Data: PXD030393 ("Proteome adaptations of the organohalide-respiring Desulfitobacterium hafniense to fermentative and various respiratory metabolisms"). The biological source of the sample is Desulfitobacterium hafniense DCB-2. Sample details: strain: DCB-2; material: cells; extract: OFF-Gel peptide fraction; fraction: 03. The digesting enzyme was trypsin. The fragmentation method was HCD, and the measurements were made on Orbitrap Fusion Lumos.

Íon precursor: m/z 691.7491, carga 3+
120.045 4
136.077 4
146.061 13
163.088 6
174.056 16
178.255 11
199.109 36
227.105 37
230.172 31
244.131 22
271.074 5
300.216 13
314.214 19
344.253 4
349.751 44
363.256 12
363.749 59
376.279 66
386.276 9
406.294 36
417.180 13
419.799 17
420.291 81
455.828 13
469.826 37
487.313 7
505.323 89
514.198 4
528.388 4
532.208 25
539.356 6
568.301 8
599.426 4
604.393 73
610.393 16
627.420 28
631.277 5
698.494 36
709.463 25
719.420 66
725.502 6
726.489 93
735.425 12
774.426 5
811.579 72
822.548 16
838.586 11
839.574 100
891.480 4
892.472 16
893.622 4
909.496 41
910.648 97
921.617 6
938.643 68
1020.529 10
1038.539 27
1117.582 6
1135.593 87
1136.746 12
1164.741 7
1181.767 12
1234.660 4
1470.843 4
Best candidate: [+229.1629]-RGIAVIVPEW[+3.9949]DVEK[+229.1629] - fairly high, 90%
Mods: a TMT 6/10/11-plex tag on the N-terminus, oxidation to kynurenine on W10 and a TMT 6/10/11-plex tag on K14
Molecular formula: C89[13C]8H159N21[15N]2O26
Monoisotopic mass: 2072.2036 Da
Matched intensity: 85%
Backbone bonds with an ion: 11 of 13
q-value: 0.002
Source protein: Pyruvate:ferredoxin oxidoreductase (Dhaf_0054, B8FY18)
Protein positions: 677-690
Protein's organism: Desulfitobacterium hafniense
Ions assigned:
m/z 376.28: y_1
m/z 505.32: y_2
m/z 604.39: y_3
m/z 719.42: y_4
m/z 909.50: y_5
m/z 1038.54: y_6
m/z 1135.59: y_7
m/z 568.30: y_7 2+
m/z 1234.66: y_8
m/z 386.28: b_1
m/z 627.42: b_4
m/z 314.21: b_4 2+
m/z 726.49: b_5
m/z 363.75: b_5 2+
m/z 839.57: b_6
m/z 420.29: b_6 2+
m/z 938.64: b_7
m/z 469.83: b_7 2+
m/z 1164.74: b_9
m/z 735.43: b_11 2+
m/z 487.31: y_2-H2O
m/z 891.48: y_5-H2O
m/z 892.47: y_5-NH3
m/z 1020.53: y_6-H2O
m/z 1117.58: y_7-H2O
m/z 539.36: b_3-NH3
m/z 610.39: b_4-NH3
m/z 709.46: b_5-NH3
m/z 822.55: b_6-NH3
m/z 921.62: b_7-NH3
m/z 528.39: a_3
m/z 599.43: a_4
m/z 698.49: a_5
m/z 811.58: a_6
m/z 910.65: a_7
m/z 1136.75: a_9
m/z 199.11: int PE-CO
m/z 227.11: int PE
m/z 417.18: int PEW[+3.9949]
m/z 532.21: int PEW[+3.9949]D
m/z 631.28: int PEW[+3.9949]DV
m/z 230.17: whole tag